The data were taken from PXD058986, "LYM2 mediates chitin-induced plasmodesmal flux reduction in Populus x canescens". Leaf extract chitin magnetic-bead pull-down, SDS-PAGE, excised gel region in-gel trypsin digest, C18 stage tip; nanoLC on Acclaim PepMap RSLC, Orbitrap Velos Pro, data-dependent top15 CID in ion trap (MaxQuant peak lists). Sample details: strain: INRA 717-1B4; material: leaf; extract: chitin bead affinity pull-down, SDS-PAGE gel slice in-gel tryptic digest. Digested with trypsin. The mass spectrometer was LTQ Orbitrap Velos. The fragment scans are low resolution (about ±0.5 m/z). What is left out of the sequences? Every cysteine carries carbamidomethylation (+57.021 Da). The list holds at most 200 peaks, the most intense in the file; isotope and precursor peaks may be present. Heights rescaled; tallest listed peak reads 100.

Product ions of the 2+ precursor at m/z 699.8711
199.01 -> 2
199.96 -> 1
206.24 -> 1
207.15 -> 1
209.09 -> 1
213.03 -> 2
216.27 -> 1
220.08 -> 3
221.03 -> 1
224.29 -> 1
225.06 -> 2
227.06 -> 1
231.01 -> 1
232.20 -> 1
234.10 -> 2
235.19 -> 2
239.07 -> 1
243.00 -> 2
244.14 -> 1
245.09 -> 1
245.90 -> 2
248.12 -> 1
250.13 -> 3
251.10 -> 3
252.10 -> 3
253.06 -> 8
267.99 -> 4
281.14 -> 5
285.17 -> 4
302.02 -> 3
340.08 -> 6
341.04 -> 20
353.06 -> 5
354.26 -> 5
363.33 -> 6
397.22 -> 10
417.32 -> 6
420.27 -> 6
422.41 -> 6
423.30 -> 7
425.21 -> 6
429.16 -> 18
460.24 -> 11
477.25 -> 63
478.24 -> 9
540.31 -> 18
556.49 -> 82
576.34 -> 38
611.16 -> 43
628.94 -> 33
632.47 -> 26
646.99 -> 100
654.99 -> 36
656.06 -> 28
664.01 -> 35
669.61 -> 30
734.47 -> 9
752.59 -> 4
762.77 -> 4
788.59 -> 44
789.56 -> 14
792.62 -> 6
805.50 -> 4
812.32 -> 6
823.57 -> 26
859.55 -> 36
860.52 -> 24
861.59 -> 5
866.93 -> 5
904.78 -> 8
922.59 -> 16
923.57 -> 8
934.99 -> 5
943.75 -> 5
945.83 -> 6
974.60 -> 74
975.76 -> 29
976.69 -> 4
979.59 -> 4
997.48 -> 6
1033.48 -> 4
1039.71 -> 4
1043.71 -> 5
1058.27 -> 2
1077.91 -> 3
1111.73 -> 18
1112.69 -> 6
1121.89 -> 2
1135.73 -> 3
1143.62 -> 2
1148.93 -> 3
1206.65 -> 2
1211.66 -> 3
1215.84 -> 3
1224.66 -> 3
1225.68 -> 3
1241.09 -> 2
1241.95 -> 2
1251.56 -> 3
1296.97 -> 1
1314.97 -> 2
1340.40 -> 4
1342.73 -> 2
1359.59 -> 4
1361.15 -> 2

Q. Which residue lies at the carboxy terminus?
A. Arginine, written R.

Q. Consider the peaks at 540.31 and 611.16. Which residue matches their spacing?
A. With a residue mass of 71.04, alanine (A) matches the gap of 70.85.

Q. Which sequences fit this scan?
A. STVHDAVLVGGSTR
Estimated confidence: very strong, 99%

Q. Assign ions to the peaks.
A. 556.49 (y11++), 974.60 (y10), 477.25 (y5), 788.59 (y8), 611.16 (b6), 576.34 (y6), 859.55 (y9), 975.76 (y10 isotope), 823.57 (b8), 860.52 (y9 isotope), 540.31 (b5), 1111.73 (y11), 922.59 (b9), 789.56 (y8 isotope), 460.24 (y5-NH3), 397.22 (a4), 478.24 (y5 isotope), 923.57 (b9 isotope), 425.21 (b4), 1112.69 (y11 isotope), 420.27 (y4), 363.33 (y3), 805.50 (b8-H2O), 979.59 (b10), 1224.66 (b13), 1225.68 (b13 isotope), 1206.65 (b13-H2O)

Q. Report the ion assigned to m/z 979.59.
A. The peak at m/z 979.59 comes from b10, that is, the first 10 residues (STVHDAVLVG), charge 1+.

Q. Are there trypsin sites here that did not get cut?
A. Zero.

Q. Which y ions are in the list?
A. y3, y4, y5, y6, y8, y9, y10 and y11.

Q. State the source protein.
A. Uncharacterized protein (POPTR_010G205800, U5G4Y8, Populus trichocarpa), residues 335 to 348; it is shared, with other genes numbering 5.